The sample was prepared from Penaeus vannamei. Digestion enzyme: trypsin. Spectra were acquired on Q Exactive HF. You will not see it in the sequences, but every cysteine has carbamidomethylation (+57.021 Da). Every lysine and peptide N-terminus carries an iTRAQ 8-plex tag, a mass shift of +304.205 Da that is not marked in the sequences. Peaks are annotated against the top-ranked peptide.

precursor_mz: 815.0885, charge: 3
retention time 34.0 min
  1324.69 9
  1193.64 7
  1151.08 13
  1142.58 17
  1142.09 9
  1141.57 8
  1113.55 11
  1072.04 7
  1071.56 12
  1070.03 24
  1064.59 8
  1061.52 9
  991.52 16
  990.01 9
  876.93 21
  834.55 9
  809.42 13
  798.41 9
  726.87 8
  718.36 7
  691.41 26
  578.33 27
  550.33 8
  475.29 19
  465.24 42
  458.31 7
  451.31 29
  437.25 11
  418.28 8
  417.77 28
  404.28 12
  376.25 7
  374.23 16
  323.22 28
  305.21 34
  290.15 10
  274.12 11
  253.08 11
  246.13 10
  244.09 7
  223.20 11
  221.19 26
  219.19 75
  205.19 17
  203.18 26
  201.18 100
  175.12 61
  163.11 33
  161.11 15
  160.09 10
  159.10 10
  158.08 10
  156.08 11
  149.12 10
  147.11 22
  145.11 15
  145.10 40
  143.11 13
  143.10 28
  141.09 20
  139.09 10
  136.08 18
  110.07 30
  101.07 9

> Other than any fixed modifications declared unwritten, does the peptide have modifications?
None to report.

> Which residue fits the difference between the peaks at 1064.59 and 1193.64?
Observed difference: 129.05. Matching residue: glutamate (E). Residue mass: 129.04.

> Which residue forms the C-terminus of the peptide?
It is arginine (R).

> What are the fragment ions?
175.12: y1
834.55: y4
417.77: y4++
475.29: y5++
1064.59: y6
1193.64: y7
1324.69: y8
726.87: y9++
876.93: y12++
990.01: y14++
465.24: b1
578.33: b2
691.41: b3
991.52: b6
718.36: y9-NH3++
437.25: a1
550.33: a2
809.42: p-NH3+++
101.07: Imm-Q

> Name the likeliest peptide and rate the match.
CLLGQDQMEDDNIKR
Match confidence: 0.99
Competing matches: none in contention

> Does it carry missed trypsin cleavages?
1; cleavage was missed after K14.